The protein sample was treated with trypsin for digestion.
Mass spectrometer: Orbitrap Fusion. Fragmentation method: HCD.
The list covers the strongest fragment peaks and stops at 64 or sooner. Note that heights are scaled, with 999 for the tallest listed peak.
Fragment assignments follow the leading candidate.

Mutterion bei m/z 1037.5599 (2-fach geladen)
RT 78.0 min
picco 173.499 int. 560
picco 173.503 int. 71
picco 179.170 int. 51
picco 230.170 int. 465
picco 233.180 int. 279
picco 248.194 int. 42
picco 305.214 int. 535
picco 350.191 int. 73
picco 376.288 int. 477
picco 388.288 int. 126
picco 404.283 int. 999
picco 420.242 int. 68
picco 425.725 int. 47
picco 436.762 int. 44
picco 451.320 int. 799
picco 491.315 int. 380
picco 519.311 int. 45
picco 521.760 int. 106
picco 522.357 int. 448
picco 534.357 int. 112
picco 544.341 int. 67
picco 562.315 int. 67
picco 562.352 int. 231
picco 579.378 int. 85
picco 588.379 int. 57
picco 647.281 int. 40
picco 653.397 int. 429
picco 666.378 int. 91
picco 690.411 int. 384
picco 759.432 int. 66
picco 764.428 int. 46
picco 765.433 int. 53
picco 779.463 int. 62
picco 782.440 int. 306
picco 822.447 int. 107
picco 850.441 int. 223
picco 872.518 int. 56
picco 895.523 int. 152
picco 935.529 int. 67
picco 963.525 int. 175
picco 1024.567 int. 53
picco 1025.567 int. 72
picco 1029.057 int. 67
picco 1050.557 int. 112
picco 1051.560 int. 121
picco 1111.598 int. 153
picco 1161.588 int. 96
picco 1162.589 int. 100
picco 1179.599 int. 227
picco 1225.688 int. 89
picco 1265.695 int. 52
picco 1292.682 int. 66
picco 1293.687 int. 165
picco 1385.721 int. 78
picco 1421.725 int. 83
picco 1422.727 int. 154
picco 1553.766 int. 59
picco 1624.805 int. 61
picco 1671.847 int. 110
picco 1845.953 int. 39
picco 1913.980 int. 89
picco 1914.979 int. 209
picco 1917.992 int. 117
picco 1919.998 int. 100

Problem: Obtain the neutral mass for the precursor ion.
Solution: Take the m/z, subtract 1.00728, multiply what remains by 2, and you get 2073.105 Da.

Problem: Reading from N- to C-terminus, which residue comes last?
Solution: Lysine, i.e. K.

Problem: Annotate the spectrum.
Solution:
451.320  y1
522.357  y2
653.397  y3
782.440  y4
895.523  y5
1024.567  y6
1111.598  y7
404.283  b1
491.315  b2
562.352  b3
690.411  b4
850.441  b5
963.525  b6
1050.557  b7
1179.599  b8
1292.682  b9
1421.725  b10
764.428  y4-18
544.341  b3-18
1161.588  b8-18
376.288  a1
534.357  a3
822.447  a5
935.529  a6
1029.057  parent-17^2
305.214  cleaved tag
1051.560  b7 isotope
1162.589  b8-18 isotope

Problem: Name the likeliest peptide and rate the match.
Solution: [TMTpro]-VSAQC[Carbamidomethyl]LSEIEMAK[TMTpro], probability 99%